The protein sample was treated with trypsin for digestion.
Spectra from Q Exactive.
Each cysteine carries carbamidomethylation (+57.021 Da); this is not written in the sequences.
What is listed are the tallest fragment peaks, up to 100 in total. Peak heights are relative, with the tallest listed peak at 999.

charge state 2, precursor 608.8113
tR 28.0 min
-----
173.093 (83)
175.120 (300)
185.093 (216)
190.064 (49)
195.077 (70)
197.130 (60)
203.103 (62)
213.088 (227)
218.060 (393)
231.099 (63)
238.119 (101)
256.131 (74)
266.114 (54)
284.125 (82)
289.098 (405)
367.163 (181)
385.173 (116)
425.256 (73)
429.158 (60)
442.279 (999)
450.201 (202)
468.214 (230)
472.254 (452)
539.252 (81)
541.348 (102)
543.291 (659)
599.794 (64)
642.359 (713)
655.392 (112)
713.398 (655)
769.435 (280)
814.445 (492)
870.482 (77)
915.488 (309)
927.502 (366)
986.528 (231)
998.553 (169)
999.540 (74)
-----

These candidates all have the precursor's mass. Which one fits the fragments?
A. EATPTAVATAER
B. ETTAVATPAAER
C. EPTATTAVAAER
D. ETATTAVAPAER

ETATTAVAPAER, listed as D.

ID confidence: 0.99
Peak annotations:
642.359  y6
543.291  y5
713.398  y7
814.445  y8
472.254  y4
915.488  y9
175.120  y1
986.528  y10
213.088  b2-H2O
385.173  b4-H2O
173.093  internal TA
284.125  b3-H2O
231.099  b2
203.103  a2
Another precursor seems to contribute: CGAGTNNVPVAR, charge 2, m/z 608.30; its peaks: b2 218.060, b3 289.098, y4 442.279, y5 541.348, y6 655.392, y7 769.435, y8 870.482, y9 927.502